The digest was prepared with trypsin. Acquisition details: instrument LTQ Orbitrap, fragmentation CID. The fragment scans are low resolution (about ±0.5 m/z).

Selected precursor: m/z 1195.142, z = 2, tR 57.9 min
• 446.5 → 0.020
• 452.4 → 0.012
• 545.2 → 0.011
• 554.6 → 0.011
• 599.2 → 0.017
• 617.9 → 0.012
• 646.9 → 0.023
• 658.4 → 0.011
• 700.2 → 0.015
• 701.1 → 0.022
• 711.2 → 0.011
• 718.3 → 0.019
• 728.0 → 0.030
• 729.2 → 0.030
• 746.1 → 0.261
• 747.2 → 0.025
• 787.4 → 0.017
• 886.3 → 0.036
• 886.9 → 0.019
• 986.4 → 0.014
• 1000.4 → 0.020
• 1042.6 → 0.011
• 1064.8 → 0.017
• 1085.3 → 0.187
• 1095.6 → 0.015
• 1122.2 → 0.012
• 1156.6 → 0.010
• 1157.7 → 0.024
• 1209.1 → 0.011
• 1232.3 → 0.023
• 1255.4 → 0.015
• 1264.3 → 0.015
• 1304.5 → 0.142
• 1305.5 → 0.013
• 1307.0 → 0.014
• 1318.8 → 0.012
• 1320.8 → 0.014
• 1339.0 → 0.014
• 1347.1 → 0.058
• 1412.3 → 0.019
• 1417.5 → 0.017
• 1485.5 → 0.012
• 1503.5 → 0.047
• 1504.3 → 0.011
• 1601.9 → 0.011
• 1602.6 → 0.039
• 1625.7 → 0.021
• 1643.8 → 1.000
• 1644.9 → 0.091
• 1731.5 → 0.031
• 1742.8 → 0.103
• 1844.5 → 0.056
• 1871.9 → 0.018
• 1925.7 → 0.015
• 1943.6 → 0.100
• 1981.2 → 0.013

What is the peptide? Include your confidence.
LFEQEVPEIFDGVVEIVSIAR (0.99)

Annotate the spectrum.
| m/z | ion |
|---|---|
| 646.9 | b5 |
| 728.0 | b6-H2O |
| 746.1 | b6 |
| 747.2 | b6+i |
| 886.3 | y8 |
| 1085.3 | b9 |
| 1157.7 | y11 |
| 1232.3 | b10 |
| 1304.5 | y12 |
| 1305.5 | y12+i |
| 1503.5 | b13 |
| 1504.3 | b13+i |
| 1602.6 | b14 |
| 1625.7 | y15-H2O |
| 1643.8 | y15 |
| 1644.9 | y15+i |
| 1731.5 | b15 |
| 1742.8 | y16 |
| 1844.5 | b16 |
| 1943.6 | b17 |